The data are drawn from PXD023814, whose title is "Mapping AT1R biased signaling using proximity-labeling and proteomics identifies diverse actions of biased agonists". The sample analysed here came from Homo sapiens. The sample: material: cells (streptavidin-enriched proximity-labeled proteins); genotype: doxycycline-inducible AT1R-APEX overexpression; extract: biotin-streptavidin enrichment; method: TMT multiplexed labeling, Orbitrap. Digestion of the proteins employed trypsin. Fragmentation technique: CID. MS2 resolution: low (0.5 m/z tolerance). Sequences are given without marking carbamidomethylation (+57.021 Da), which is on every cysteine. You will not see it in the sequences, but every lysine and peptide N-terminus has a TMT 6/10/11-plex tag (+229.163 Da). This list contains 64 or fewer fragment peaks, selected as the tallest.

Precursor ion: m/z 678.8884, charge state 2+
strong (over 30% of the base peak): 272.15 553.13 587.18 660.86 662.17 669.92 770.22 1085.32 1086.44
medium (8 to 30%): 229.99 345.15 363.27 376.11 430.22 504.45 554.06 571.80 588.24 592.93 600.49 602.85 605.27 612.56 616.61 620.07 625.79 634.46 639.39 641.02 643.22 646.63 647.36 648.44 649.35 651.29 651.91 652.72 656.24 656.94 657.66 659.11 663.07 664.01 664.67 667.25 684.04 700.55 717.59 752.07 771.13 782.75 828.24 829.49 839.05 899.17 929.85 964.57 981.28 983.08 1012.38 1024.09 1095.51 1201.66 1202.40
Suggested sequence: DLELGAPVASR
Match probability: 99%
PTMs: only the fixed ones | Molecular formula: C56[13C]4H102N15[15N]O19 | Calculated monoisotopic mass: 1355.7612 Da | Explained intensity: 24% | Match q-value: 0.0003 | From protein: Protein Shroom3 (SHROOM3, Q8TF72) | Species: Homo sapiens | Order not shown by the fragments: L4-A6, P7-A9, S10-R11
Peaks accounted for: 770.22: y8, 899.17: y9, 1012.38: y10, 345.15: b1, 587.18: b3, 828.24: b6, 1095.51: b9, 430.22: a2, 669.92: parent-H2O++, 588.24: b3 M+1, 771.13: y8 M+1